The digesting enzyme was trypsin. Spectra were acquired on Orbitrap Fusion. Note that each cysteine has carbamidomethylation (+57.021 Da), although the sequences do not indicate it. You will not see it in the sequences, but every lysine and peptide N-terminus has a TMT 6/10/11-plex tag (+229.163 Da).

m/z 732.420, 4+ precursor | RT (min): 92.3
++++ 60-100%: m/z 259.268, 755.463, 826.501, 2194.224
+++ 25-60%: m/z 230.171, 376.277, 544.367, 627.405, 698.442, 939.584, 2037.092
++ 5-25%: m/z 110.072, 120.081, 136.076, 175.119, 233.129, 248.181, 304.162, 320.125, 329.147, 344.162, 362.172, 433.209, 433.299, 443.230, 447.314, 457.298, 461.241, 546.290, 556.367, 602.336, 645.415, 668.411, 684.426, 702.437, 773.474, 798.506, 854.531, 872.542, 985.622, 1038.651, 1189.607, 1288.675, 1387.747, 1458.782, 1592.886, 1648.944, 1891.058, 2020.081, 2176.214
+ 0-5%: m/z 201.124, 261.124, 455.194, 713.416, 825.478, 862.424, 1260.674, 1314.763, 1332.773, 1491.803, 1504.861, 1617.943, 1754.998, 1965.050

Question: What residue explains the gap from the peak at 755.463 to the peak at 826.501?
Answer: Spacing 71.038 -> alanine (A), residue mass 71.037.

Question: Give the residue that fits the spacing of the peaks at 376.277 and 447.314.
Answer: Gap: 71.037 | Match: alanine (A) | Residue mass: 71.037

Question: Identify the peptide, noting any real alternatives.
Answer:
1. GAVVAAGAIVVNDVEPYTVVAGTPAK (confidence 0.99)

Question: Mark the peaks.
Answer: y1 = 376.277, y2 = 447.314, y3 = 544.367, y4 = 645.415, y5 = 702.437, y6 = 773.474, y7 = 872.542, y11 = 1332.773, b3 = 457.298, b4 = 556.367, b5 = 627.405, b6 = 698.442, b7 = 755.463, b8 = 826.501, b9 = 939.584, b10 = 1038.651, y5-H2O = 684.426, y7-H2O = 854.531, y11-H2O = 1314.763, a8 = 798.506, internal-TV = 201.124, internal-PY-CO = 233.129, internal-PY = 261.124, internal-VND = 329.147, internal-PYT-H2O = 344.162, internal-PYT = 362.172, internal-PYTV = 461.241, Y immonium = 136.076, tag ion = 230.171

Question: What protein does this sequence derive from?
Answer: 2,3,4,5-tetrahydropyridine-2,6-dicarboxylate N-acetyltransferase (dapH, O34981), residues 189 to 214.